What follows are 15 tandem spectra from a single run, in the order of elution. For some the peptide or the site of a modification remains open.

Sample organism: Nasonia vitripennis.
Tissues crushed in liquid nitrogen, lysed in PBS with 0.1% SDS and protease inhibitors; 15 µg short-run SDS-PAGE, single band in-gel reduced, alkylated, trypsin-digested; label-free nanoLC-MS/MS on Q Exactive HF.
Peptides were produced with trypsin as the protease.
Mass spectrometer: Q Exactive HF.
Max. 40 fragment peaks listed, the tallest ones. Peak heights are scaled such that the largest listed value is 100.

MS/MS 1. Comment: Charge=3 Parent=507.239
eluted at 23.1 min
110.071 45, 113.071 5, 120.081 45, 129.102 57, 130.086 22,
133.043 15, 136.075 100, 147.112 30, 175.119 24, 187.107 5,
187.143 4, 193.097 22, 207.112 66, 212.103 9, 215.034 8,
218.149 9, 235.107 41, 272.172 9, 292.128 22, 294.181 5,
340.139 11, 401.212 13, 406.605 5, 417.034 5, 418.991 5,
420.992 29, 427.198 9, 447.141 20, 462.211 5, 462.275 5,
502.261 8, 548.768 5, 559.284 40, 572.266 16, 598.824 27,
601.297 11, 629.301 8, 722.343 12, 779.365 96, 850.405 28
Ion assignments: {"y1-H2O": 129.102, "immonium H": 110.071, "immonium F": 120.081, "a2": 235.107, "y1": 147.112, "y1-NH3": 130.086, "y10^2": 572.266, "y4": 462.211}
Hits:
  FDLHESEAKDAEK selected as M+1	0.65

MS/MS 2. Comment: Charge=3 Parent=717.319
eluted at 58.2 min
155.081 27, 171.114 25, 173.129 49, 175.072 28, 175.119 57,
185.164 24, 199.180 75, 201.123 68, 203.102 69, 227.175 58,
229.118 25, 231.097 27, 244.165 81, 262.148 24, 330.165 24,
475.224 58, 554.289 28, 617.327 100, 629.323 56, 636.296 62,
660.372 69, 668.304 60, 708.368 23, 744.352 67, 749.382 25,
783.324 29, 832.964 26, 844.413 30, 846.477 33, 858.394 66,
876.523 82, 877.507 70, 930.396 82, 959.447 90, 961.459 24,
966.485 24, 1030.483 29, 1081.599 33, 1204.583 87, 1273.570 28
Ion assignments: {"y8": 959.447, "y6": 744.352, "y7": 858.394, "y5": 629.323, "y9": 1030.483, "a2": 175.072, "y11": 1273.570}
Hits:
  DSNYFLHNEATNN[+0.9840]GYYVK	0.90
Backbone bonds with an ion: 6 of 17 | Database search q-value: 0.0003 | Organism: Nasonia vitripennis | Residues the ladder does not order: D1-H7, N8-E9, G14-K18

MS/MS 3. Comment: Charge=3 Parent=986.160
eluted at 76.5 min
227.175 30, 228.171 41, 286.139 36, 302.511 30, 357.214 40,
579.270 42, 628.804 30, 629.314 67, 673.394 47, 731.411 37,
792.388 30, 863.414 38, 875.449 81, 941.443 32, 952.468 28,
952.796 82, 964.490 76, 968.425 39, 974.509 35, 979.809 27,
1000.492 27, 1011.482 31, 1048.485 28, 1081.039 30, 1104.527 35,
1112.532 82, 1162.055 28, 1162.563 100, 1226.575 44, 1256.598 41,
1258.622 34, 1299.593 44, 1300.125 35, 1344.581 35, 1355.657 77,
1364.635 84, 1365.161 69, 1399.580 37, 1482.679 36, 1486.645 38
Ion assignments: {"y20^2 iso1": 1162.563, "y19^2": 1112.532, "y24^3 iso1": 952.796, "y7": 875.449, "y23-NH3^2": 1355.657, "y5": 673.394, "b2": 228.171, "b3": 357.214, "b6": 731.411, "int VDA": 286.139, "y12": 1482.679, "y8": 974.509, "y9-NH3": 1104.527, "y20^2": 1162.055, "y24^3": 952.468, "precursor-NH3^3": 979.809}
Hits:
  VKEFQVETIVDALC[+57.0215]SNM[+15.9949]VSDKEQLR selected as M+2	0.80
  VKEFQVETIVDALC[+57.0215]SN[+0.9840]M[+15.9949]VSDKEQLR selected as M+1	0.10
Organism: Nasonia vitripennis

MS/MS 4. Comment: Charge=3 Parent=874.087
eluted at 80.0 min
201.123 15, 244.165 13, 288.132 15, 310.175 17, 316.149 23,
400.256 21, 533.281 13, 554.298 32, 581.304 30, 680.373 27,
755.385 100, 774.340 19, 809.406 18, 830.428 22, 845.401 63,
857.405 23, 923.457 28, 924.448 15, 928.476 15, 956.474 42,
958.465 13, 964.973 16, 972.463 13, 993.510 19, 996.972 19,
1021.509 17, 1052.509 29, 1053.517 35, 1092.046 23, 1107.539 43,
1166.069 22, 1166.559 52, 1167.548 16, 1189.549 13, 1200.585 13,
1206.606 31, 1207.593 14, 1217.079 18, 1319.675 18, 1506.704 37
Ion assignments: {"y13": 1506.704, "y9 iso1": 1053.517, "y5": 581.304, "y9": 1052.509, "y8": 923.457, "y6": 680.373, "int EVS": 316.149, "y21^2": 1166.069, "y7": 809.406, "b2": 288.132, "y22-H2O^2": 1207.593}
Hits:
  WTSSTLGIHEPEDIENEVSTAFR selected as M+2	0.90
Backbone bonds with an ion: 7 of 22 | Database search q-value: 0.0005 | Organism: Nasonia vitripennis | Residues the ladder does not order: W1-T2, S3-E10, P11-I14, S19-R23

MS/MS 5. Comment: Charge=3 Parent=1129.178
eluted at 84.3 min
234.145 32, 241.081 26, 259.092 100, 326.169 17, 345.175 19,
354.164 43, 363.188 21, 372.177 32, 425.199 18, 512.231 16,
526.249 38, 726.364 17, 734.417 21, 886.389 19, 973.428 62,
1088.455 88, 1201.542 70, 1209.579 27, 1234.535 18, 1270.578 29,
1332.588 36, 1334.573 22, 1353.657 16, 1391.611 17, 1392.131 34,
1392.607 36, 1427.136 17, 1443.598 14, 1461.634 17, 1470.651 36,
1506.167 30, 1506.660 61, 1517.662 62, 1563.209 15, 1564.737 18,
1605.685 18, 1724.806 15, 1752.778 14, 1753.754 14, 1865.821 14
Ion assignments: {"b2": 259.092, "y9": 1088.455, "y10": 1201.542, "y13": 1517.662, "y8": 973.428, "y26^2 iso1": 1506.660, "b3-H2O": 354.164, "y4": 526.249, "y25^2": 1470.651, "y11": 1332.588, "y2": 234.145, "b3": 372.177, "y26^2": 1506.167, "b2-H2O": 241.081, "y22^2": 1334.573, "y3": 363.188, "y7": 886.389, "y3-H2O": 345.175, "b4-H2O": 425.199, "y20^2": 1234.535, "b14": 1605.685, "y25-H2O^2": 1461.634, "y24^2": 1427.136, "y23^2": 1391.611, "y6": 726.364, "b5-H2O": 512.231, "b16": 1865.821, "y12-NH3": 1443.598, "b15": 1752.778}
Hits:
  EEIASANEAEERFEFIGQMIDSC[+57.0215]SLYESK selected as M+3	0.99
Backbone bonds with an ion: 19 of 28 | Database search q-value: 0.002 | Organism: Nasonia vitripennis | Residues the ladder does not order: E8-A9, E10-E14, G17-Q18, S24-L25, S28-K29

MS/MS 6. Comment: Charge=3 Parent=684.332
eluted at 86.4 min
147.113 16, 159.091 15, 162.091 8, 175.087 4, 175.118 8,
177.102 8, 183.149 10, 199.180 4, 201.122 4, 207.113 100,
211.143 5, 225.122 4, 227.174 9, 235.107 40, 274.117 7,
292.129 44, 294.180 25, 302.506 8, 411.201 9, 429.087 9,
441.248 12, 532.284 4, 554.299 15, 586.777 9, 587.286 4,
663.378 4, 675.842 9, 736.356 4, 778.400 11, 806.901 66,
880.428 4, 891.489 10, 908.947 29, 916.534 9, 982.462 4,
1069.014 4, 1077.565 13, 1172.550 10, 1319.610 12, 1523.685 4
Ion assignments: {"a2": 207.113, "y12^2": 806.901, "b3": 292.129, "b2": 235.107, "y14^2": 908.947, "y2": 294.180, "y1": 147.113, "immonium W": 159.091, "y3": 441.248, "int PL-CO": 183.149, "b3-H2O": 274.117, "int PL": 211.143, "y13^2": 880.428}
Hits:
  SFGFPLDRPMFPW[+31.9898]FFK	0.20
  SFGFPLDRPM[+31.9898]FPWFFK	0.15

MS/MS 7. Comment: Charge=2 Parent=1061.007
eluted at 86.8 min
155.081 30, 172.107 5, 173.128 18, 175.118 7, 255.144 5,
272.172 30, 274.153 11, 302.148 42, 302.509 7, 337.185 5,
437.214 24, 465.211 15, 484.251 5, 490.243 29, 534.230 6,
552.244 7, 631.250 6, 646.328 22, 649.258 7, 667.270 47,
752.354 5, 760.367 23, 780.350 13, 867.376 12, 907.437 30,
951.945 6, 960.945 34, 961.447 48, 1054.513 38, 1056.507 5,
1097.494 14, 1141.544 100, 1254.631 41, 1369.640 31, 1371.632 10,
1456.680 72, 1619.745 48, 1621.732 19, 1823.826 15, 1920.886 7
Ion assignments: {"y10": 1141.544, "y13": 1456.680, "y17^2 iso1": 961.447, "y14": 1619.745, "int PGFYSD": 667.270, "int PGF": 302.148, "y11": 1254.631, "y9": 1054.513, "y17^2": 960.945, "y12": 1369.640, "int PG": 155.081, "y8": 907.437, "y2": 272.172, "y4": 490.243, "y7": 760.367, "y6": 646.328, "a2": 173.128, "int PGFY": 465.211, "y16": 1823.826, "b8": 867.376, "y1": 175.118, "int PGFYS": 552.244, "y17": 1920.886, "y17-H2O^2": 951.945, "b5-H2O": 484.251, "b7": 752.354, "y2-NH3": 255.144, "b4-H2O": 337.185}
Hits:
  SLPGFYSDISFFNGVSMPR	0.99
Backbone bonds with an ion: 14 of 18 | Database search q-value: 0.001 | Residues the ladder does not order: S1-L2, G4-F5, G14-V15, S16-M17

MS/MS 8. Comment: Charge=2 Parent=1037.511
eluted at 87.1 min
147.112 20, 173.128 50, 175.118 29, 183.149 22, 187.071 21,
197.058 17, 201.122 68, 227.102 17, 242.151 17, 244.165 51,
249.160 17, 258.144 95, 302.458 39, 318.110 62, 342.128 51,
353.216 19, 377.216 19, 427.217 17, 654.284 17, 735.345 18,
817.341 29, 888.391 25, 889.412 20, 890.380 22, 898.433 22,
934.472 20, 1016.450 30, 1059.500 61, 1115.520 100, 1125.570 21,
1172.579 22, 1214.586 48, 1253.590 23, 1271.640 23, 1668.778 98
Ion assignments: {"y9": 1115.520, "y14": 1668.778, "b3": 258.144, "b2": 201.122, "int PED": 342.128, "a2": 173.128, "y10": 1214.586, "y8": 1016.450, "y6": 817.341, "y7": 888.391, "y1": 147.112, "int PE": 227.102, "y5": 654.284}
Hits:
  SLGFPEDLVVQAYFAC[+57.0215]EK selected as M+1	0.99
Backbone bonds with an ion: 10 of 17 | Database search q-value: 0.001 | Organism: Nasonia vitripennis | Residues the ladder does not order: S1-L2, P5-L8, F14-E17

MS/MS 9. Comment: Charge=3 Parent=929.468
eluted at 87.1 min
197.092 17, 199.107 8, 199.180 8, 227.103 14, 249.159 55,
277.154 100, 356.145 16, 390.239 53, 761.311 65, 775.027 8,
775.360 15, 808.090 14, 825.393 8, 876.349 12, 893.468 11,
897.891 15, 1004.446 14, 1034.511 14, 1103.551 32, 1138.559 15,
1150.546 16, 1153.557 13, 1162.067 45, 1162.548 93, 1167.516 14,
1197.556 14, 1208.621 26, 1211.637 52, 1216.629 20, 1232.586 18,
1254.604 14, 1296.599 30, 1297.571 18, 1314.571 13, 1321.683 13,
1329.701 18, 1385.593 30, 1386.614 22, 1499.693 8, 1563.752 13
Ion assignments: {"b2": 277.154, "y6": 761.311, "a2": 249.159, "b3": 390.239, "y19^2": 1162.067, "b22-NH3^2": 1296.599, "y11": 1385.593, "y10-NH3": 1297.571, "int PEE": 356.145, "int PE": 227.103, "y20^2": 1197.556, "y8": 1004.446, "y9": 1167.516, "y10": 1314.571, "y19-NH3^2": 1153.557, "y7": 876.349, "int PE-CO": 199.107}
Hits:
  LYLAPEEIENLIAFYKDPNDMER selected as M+3	0.55
  LYLAPEEIEN[+0.9840]LIAFYKDPNDMER selected as M+2	0.30

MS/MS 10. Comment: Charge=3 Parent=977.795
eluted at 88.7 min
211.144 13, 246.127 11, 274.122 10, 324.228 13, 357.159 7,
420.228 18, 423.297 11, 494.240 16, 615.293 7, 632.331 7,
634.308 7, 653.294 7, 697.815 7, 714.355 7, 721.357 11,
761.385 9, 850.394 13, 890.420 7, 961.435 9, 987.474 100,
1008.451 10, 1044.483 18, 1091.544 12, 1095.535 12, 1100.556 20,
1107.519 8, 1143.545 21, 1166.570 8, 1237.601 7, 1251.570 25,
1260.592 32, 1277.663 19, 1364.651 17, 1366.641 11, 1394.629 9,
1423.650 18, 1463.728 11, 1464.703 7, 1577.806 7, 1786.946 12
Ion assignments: {"y8": 987.474, "y10": 1260.592, "y9": 1100.556, "y11": 1423.650, "y8^2": 494.240, "int LP": 211.144, "int C[+57.0215]L-CO": 246.127, "a12": 1366.641, "b8": 1008.451, "int C[+57.0215]L": 274.122, "b12": 1394.629, "y6": 761.385, "b9": 1107.519, "y5": 632.331, "b3-H2O": 357.159, "y7": 890.420}
Hits:
  LTC[+57.0215]PEPYFVSEALYC[+57.0215]LPEELENTR selected as M+1	0.90
Backbone bonds with an ion: 10 of 23 | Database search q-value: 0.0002 | Organism: Nasonia vitripennis | Residues the ladder does not order: L1-F8, S10-A12, L20-R24

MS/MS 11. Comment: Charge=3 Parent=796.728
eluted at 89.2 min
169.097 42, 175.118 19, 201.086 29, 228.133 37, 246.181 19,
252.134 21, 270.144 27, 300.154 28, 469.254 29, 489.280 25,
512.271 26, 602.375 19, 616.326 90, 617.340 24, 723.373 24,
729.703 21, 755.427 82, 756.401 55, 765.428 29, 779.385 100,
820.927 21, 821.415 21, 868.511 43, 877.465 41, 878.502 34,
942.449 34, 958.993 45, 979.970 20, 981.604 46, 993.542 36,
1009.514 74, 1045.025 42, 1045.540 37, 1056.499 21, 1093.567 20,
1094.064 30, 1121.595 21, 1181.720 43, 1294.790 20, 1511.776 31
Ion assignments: no assignments
Hits: no confident match

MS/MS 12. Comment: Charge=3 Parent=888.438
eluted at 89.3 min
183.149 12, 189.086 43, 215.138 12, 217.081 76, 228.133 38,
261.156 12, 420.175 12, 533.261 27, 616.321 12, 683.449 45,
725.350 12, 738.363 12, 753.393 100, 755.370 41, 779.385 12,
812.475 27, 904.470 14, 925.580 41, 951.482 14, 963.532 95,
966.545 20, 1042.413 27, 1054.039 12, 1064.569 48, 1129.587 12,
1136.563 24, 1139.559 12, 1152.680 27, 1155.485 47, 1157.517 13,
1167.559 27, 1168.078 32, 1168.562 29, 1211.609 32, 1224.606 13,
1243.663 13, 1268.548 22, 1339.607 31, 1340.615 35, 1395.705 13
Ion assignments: {"y6": 753.393, "y8": 963.532, "b2": 217.081, "y9": 1064.569, "b11": 1155.485, "a2": 189.086, "int LGG": 228.133, "b13 iso1": 1340.615, "y10": 1211.609, "b13": 1339.607, "y21^2": 1167.559, "b10": 1042.413, "y16^2": 904.470}
Hits:
  SELGGNFEDAIIALM[+15.9949]TPLPQFYAK with a sodium ion in place of a proton (+21.982 Da); the site is not settled	0.40

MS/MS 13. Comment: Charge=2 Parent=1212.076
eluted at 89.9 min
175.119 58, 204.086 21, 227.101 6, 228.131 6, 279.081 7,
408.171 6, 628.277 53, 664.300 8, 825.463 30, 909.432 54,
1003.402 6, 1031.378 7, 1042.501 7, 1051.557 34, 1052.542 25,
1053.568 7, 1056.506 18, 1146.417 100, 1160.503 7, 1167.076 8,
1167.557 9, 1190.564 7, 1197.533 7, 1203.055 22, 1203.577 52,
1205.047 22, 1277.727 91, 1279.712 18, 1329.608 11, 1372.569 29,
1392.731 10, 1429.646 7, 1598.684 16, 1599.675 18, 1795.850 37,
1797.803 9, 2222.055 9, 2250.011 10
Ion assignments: {"b9": 1146.417, "y10": 1277.727, "y1": 175.119, "b5": 628.277, "precursor-NH3^2": 1203.577, "y14": 1795.850, "y8": 1051.557, "y6": 825.463, "b11": 1372.569, "precursor-H2O^2": 1203.055, "b13 iso1": 1599.675, "b13": 1598.684, "y11": 1392.731, "b8": 1031.378, "a8": 1003.402, "int PE": 227.101}
Hits:
  VFIMDNC[+57.0215]EDLIPEYLNFIR with a sodium ion in place of a proton (+21.982 Da); the site is not settled	0.40

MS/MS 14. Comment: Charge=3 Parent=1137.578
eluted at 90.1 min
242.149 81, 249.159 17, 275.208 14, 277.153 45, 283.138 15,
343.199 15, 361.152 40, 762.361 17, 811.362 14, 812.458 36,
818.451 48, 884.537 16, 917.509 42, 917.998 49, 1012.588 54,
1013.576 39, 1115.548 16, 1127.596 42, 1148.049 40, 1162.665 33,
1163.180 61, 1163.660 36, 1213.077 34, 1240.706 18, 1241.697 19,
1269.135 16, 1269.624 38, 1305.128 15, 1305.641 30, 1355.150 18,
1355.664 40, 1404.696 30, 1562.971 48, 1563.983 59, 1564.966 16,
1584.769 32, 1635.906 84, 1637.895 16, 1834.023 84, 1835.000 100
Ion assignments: {"y16": 1834.023, "y14": 1635.906, "b2": 242.149, "y8": 1012.588, "y14^2": 818.451, "int YI": 277.153, "y9": 1127.596, "y16^2": 917.509, "int TC[+57.0215]V": 361.152, "y20^2": 1148.049, "y6": 812.458, "y28^2": 1584.769, "y25^2": 1404.696, "y10": 1240.706, "y24^2": 1355.150, "int YI-CO": 249.159, "y22^2": 1269.135, "int PAN": 283.138, "b3": 343.199, "y2": 275.208}
Hits:
  LQTC[+57.0215]VVTALEGC[+57.0215]EDPTPANLLDSIFNYIKK selected as M+1	0.90
Backbone bonds with an ion: 13 of 29 | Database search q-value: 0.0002 | Organism: Nasonia vitripennis | Residues the ladder does not order: L1-Q2, C4-V5, T7-A8, L9-E10, G11-D14, P15-T16, P17-L20, S23-I24, F25-I28

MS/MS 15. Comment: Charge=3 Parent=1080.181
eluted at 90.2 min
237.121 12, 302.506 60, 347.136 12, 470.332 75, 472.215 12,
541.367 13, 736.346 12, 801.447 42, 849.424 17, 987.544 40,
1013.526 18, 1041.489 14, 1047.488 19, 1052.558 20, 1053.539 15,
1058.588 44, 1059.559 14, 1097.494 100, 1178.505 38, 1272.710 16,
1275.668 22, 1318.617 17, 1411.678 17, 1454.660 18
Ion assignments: {"y4": 470.332, "y10": 1058.588, "y7": 801.447, "y9": 987.544, "y12": 1272.710, "y5": 541.367, "b3": 347.136}
Hits:
  MSQLC[+57.0215]NYTFDVESENFTLASVMEAPLLK selected as M+1	0.85
Backbone bonds with an ion: 7 of 27 | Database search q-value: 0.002 | Organism: Nasonia vitripennis | Residues the ladder does not order: M1-Q3, L4-F16, T17-L18, S20-V21, M22-E23, P25-K28